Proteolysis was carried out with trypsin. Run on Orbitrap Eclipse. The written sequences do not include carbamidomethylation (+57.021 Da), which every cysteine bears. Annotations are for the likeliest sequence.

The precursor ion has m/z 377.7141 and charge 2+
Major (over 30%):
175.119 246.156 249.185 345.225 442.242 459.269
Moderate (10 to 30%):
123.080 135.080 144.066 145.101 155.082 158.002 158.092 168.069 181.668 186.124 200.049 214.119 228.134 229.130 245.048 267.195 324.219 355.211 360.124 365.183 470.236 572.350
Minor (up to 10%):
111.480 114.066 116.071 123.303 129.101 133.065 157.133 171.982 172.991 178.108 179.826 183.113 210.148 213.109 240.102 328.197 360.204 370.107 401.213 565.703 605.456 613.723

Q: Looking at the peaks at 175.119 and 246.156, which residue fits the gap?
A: The residue mass of alanine (A) is 71.037, which matches the gap of 71.037.

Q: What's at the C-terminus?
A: Arginine (R)

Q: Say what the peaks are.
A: 175.119 y1 +R; 246.156 y2 +A; 345.225 y3 +V; 459.269 y4 +N; 572.350 y5 +L; 158.092 y1-17; 229.130 y2-17; 328.197 y3-17; 442.242 y4-17; 155.082 a2; 186.124 internal-NV-28; 214.119 internal-NV; 228.134 internal-LN

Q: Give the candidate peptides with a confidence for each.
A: {"[Gln->pyro-Glu]-QALNVAR": 0.99}

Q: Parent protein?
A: Tryptophan synthase beta chain (trpB, P9WFX9), residues 167 to 173.